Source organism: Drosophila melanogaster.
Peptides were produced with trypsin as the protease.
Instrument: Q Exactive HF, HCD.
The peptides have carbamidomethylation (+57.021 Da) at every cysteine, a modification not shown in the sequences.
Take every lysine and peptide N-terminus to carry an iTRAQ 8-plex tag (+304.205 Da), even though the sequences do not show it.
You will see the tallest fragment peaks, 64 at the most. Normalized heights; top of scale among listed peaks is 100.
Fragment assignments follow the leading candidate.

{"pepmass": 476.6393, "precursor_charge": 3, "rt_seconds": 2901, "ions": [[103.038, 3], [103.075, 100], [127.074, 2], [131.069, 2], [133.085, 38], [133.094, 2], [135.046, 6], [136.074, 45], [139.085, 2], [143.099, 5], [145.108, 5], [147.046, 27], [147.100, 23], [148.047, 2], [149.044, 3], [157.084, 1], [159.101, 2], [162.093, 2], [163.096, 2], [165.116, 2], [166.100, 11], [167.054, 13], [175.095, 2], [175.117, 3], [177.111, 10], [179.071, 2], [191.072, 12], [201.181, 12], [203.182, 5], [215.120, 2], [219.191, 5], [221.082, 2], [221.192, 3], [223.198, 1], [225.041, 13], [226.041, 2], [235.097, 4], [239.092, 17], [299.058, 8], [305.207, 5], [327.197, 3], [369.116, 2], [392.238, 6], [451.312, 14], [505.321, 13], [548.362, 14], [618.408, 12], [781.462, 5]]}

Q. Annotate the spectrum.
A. 136.074 = imm. Y; 305.207 = intact tag; 392.238 = b1+; 451.312 = y1+; 505.321 = b2+; 548.362 = y2+; 618.408 = b3+; 781.462 = b4+

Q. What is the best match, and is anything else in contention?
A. SLLYVPK (firm)

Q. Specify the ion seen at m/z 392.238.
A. It is b1+ at m/z 392.238: the first residue (S), charge 1+.

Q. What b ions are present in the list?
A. b1, b2, b3 and b4.

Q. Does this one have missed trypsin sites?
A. Count: 0.